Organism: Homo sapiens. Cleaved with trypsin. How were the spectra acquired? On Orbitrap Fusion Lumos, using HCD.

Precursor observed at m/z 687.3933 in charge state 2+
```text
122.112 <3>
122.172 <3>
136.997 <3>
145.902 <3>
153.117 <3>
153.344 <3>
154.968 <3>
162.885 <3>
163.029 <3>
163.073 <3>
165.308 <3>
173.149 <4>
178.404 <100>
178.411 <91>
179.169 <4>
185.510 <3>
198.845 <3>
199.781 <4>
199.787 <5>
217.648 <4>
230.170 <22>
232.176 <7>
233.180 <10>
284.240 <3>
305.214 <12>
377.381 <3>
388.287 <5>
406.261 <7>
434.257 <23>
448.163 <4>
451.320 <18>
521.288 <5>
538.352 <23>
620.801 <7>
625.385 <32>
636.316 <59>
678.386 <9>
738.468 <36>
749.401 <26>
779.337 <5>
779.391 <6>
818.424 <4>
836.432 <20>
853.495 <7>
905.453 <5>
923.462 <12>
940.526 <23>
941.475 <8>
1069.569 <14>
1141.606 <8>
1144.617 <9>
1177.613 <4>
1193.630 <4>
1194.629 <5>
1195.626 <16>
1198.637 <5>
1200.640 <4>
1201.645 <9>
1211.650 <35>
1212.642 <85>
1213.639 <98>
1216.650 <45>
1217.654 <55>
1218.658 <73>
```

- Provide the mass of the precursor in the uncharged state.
  1372.772 Da, which is the difference m/z − 1.00728 multiplied by 2.

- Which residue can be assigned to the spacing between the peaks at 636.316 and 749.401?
  A residue mass of 113.084, that of leucine or isoleucine (L/I), matches the observed gap of 113.085.

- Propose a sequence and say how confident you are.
  [+304.2071]-ESDLSSK[+304.2071] - 99%

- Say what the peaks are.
  b3 (636.32) | y4 (738.47) | y3 (625.39) | b4 (749.40) | y6 (940.53) | b1 (434.26) | y2 (538.35) | b5 (836.43) | y1 (451.32) | cleaved tag (305.21) | b6 (923.46) | precursor-H2O^2 (678.39) | y5 (853.50) | a1 (406.26) | b2 (521.29) | b6-H2O (905.45) | b5-H2O (818.42)

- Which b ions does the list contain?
  b1, b2, b3, b4, b5 and b6.

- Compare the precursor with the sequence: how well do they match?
  Error +1.8 ppm vs. calculated m/z 687.3920.

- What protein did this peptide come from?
  Kinectin (KTN1, Q86UP2), residues 953 to 959.

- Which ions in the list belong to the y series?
  y1, y2, y3, y4, y5 and y6.